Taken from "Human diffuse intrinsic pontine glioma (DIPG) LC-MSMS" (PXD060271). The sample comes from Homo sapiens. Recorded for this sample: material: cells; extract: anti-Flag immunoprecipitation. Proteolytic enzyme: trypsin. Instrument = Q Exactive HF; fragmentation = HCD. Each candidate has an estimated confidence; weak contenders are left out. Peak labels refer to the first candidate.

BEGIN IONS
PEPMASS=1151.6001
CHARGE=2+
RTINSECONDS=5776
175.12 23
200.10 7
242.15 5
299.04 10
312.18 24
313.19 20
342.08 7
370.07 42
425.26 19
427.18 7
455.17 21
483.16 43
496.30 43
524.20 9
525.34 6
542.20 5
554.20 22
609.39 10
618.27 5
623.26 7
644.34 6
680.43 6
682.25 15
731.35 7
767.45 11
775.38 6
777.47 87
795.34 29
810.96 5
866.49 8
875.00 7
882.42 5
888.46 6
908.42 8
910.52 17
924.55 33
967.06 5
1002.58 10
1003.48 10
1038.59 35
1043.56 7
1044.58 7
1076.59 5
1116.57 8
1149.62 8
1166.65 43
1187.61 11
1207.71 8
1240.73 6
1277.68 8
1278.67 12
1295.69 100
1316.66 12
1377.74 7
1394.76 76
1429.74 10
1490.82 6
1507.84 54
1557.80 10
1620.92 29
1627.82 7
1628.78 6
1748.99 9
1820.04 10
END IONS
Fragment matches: 175.12 is y_1, 312.18 is y_2, 425.26 is y_3, 496.30 is y_4, 609.39 is y_5, 680.43 is y_6, 777.47 is y_7, 924.55 is y_8, 1038.59 is y_9, 1166.65 is y_10, 1295.69 is y_11, 1394.76 is y_12, 1507.84 is y_13, 1620.92 is y_14, 810.96 is y_14^2, 1748.99 is y_15, 875.00 is y_15^2, 1820.04 is y_16, 910.52 is y_16^2, 967.06 is y_17^2, 1002.58 is y_18^2, 299.04 is b_2, 370.07 is b_3, 483.16 is b_4, 554.20 is b_5, 682.25 is b_6, 795.34 is b_7, 908.42 is b_8, 1149.62 is y_10-17, 1277.68 is y_11-18, 1278.67 is y_11-17, 1377.74 is y_12-17, 1490.82 is y_13-17, 866.49 is y_15-17^2, 342.08 is a_3, 200.10 is internal AQ, 242.15 is internal QL, 313.19 is internal LAQ
Proposed peptide: C(+47.98)M(+15.99)ALAQLLVEQNFPAIAIHR
ID confidence: probable, 90%
Modifications: trioxidation on C1 and oxidation on M2 | Molecular formula: C100H164N28O30S2 | Calculated monoisotopic mass: 2301.1610 Da | Intensity explained: 81% | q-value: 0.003 | Taxon: Homo sapiens | Measured neutral mass: 2301.186 Da